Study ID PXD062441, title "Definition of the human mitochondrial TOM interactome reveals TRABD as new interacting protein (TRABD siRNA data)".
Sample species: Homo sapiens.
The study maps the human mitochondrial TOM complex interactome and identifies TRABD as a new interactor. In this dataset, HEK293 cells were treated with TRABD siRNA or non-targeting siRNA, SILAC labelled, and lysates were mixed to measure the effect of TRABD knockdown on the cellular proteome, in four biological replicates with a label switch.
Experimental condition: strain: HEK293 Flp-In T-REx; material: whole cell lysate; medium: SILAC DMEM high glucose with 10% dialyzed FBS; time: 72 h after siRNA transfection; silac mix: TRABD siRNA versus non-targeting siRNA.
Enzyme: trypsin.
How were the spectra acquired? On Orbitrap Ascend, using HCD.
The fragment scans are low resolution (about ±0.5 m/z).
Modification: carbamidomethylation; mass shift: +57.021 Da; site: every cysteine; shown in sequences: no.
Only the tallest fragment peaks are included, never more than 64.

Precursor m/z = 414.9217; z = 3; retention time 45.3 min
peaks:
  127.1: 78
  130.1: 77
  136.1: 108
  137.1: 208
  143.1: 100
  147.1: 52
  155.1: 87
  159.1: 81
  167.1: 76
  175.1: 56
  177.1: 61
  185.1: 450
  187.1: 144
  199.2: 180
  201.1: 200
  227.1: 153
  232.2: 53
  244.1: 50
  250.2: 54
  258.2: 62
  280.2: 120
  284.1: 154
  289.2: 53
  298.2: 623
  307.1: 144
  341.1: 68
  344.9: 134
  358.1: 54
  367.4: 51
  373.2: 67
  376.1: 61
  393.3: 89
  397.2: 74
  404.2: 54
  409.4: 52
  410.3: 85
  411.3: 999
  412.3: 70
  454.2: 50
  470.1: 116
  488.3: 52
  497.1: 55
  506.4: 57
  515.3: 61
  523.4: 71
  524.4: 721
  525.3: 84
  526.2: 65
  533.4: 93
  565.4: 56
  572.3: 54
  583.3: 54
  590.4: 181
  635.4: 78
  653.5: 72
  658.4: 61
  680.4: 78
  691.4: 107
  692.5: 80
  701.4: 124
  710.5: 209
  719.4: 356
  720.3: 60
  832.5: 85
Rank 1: K[+8.0142]LGPEGELLIR[+10.0083], probability 99%
Modifications: a heavy SILAC label on K1 and a heavy SILAC label on R11
Molecular formula: C43[13C]12H97N9[15N]6O16
Calculated mass: 1241.7462 Da
Neutral mass: 1241.743 Da
Residues whose order the peaks leave open: K1-L2
Ions assigned:
* 167.1 = y1-H2O
* 185.1 = y1
* 232.2 = b2-H2O
* 250.2 = b2
* 280.2 = y2-H2O
* 289.2 = b3-H2O
* 298.2 = y2
* 307.1 = b3
* 393.3 = y3-H2O
* 404.2 = b4
* 411.3 = y3
* 412.3 = y3+i
* 506.4 = y4-H2O
* 515.3 = b5-H2O
* 524.4 = y4
* 525.3 = y4+i
* 533.4 = b5
* 572.3 = b6-H2O
* 590.4 = b6
* 635.4 = y5-H2O
* 653.5 = y5
* 701.4 = b7-H2O
* 710.5 = y6
* 719.4 = b7
* 720.3 = b7+i
* 832.5 = b8